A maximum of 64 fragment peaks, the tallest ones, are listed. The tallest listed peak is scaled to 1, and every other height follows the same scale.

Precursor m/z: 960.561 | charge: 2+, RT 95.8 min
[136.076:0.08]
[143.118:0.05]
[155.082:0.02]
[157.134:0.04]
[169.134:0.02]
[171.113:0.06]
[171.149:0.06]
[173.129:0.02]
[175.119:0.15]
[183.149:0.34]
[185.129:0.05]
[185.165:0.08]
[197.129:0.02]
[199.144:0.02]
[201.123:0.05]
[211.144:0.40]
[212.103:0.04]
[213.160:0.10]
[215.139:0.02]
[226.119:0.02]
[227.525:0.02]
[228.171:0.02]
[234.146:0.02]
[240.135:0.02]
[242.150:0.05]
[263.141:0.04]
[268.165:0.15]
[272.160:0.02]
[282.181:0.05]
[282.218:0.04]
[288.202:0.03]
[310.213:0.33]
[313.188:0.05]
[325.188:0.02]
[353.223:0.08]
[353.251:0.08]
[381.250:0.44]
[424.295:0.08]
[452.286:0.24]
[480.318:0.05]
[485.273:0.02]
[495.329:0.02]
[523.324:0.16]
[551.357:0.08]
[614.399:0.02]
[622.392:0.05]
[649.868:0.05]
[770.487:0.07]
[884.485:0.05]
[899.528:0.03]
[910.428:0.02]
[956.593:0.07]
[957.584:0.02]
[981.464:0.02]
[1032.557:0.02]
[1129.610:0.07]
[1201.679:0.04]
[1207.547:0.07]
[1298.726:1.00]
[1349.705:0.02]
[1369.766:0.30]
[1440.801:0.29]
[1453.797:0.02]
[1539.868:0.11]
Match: AVPIVAAPNMSVGVNLVIR
Match probability: 99%
Modifications: none
Molecular formula: C86H150N24O23S
Monoisotopic mass: 1919.1026 Da
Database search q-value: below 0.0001
Precursor neutral mass: 1919.107 Da
Residues whose order the peaks leave open: A1-V2, N9-M10, S11-V12, G13-V14, N15-V17
Interpreted peaks: 175.119 (y1), 288.202 (y2), 614.399 (y5), 770.487 (y7), 956.593 (y9), 1201.679 (y11), 1298.726 (y12), 649.868 (y12^2+), 1369.766 (y13), 1440.801 (y14), 1539.868 (y15), 171.113 (b2), 268.165 (b3), 381.250 (b4), 480.318 (b5), 551.357 (b6), 622.392 (b7), 143.118 (a2), 169.134 (internal VP-28), 183.149 (internal PI-28), 185.165 (internal IV-28), 197.129 (internal VP), 211.144 (internal PI), 212.103 (internal PN), 213.160 (internal IV), 240.135 (internal AAP), 242.150 (internal VAA), 310.213 (internal VPI), 452.286 (internal PIVAA)

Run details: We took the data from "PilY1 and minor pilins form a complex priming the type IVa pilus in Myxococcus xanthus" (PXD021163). Taxonomy: Myxococcus xanthus DK 1622. Proteins were proteolysed with trypsin. Data were collected on Q Exactive.